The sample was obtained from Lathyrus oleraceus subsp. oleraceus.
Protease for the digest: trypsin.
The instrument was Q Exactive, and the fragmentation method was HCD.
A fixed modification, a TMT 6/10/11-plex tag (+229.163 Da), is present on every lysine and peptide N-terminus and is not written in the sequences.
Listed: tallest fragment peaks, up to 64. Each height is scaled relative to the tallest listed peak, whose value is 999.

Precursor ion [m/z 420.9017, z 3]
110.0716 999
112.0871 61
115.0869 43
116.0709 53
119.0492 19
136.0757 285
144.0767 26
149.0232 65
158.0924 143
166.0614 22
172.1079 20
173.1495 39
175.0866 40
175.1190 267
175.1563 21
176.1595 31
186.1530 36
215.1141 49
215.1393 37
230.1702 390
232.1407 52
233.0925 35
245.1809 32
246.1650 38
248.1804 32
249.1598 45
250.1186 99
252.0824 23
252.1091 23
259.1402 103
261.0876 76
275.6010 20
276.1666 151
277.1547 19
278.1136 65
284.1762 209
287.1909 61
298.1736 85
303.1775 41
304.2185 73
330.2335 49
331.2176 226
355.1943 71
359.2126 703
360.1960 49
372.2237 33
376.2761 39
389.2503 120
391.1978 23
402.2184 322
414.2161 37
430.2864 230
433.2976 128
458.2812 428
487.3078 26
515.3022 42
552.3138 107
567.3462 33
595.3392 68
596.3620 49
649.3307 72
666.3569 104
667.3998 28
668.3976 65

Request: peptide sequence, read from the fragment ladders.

Given a precursor m/z of 420.9017 and a charge of 3+, the neutral mass equals 1259.683 Da.

y fragments, read from the C-terminus, starting with one water and one proton (19.018):
y1 175.1190: +156.1012 = R
y2 276.1666: +101.0476 = T
y3 389.2503: +113.0837 = L/I
y4 552.3138: +163.0635 = Y
y5 666.3569: +114.0431 = N
Whole peptide (MH+) minus the last y ion: 594.33 = a gap of unknown composition

b series, read from the N-terminus, beginning at a proton (1.007):
b1 359.2126: +358.2053 = E with the terminal +229.16
b2 458.2812: +99.0686 = V
b3 595.3392: +137.0580 = H

Peptide matched to the spectrum: EVHNYLTR, computed mass 1259.683 Da. The masses do not tell L from I, so that choice is not read from the ladders.

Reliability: near certain, 99%
Interpreted peaks: y1 (175.1190), y2 (276.1666), y3 (389.2503), y4 (552.3138), y5 (666.3569), b1 (359.2126), b2 (458.2812), b3 (595.3392), b3²⁺ (298.1736), b4²⁺ (355.1943), y1-NH3 (158.0924), y2-NH3 (259.1402), y3-NH3 (372.2237), y5-NH3 (649.3307), a1 (331.2176), a2 (430.2864), a3 (567.3462), internal LT (215.1393), internal YL-CO (249.1598), internal NY-CO (250.1186), internal HN (252.1091), internal YL (277.1547), internal NY (278.1136), internal NYL (391.1978), H immonium (110.0716), R-NH3 immonium (112.0871), Y immonium (136.0757), whole tag (230.1702)